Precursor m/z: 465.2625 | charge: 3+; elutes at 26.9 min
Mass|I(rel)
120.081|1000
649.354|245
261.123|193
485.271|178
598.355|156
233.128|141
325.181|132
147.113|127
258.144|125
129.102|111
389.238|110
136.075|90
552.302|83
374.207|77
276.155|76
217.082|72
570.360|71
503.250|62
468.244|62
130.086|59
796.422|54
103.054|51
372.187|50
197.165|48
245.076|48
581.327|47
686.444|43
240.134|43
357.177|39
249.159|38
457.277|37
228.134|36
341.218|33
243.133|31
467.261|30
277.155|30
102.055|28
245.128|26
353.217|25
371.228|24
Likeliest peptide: KENLLFPYLEK
Reliability: 70%
Also possible: KENLIFPYLEK 30%
Mass alone cannot separate the I and L versions.
Measured neutral mass: 1392.766 Da
Marked peaks for the leading candidate:
* 147.113 = y1
* 276.155 = y2
* 389.238 = y3
* 552.302 = y4
* 649.354 = y5
* 325.181 = y5²⁺
* 796.422 = y6
* 258.144 = b2
* 372.187 = b3
* 485.271 = b4
* 598.355 = b5
* 129.102 = y1-H2O
* 130.086 = y1-NH3
* 371.228 = y3-H2O
* 240.134 = b2-H2O
* 467.261 = b4-H2O
* 468.244 = b4-NH3
* 581.327 = b5-NH3
* 457.277 = a4
* 570.360 = a5
* 228.134 = NL internal
* 233.128 = PY-CO internal
* 243.133 = LE internal
* 245.128 = FP internal
* 249.159 = YL-CO internal
* 261.123 = PY internal
* 277.155 = YL internal
* 341.218 = NLL internal
* 357.177 = ENL internal
* 374.207 = PYL internal
* 503.250 = PYLE internal
* 102.055 = imm E
* 120.081 = imm F
* 136.075 = imm Y

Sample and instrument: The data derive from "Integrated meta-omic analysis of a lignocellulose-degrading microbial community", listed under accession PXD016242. Cells separated from substrate by centrifugation, bead-beating lysis, SDS-PAGE with each lane cut into 16 slices, in-gel trypsin digestion, C18 desalting; nanoLC-MS/MS on Q Exactive, 90 min gradient, data-dependent top-10, label-free quantification. The sample: organism: SEM1b microbial consortium (Ruminiclostridium thermocellum, Coprothermobacter proteolyticus, Methanothermobacter thermautotrophicus and others); material: cells from culture; medium: spruce cellulose medium; time: 13 h. The proteins underwent trypsin digestion. The instrument was Q Exactive, and the fragmentation method was HCD.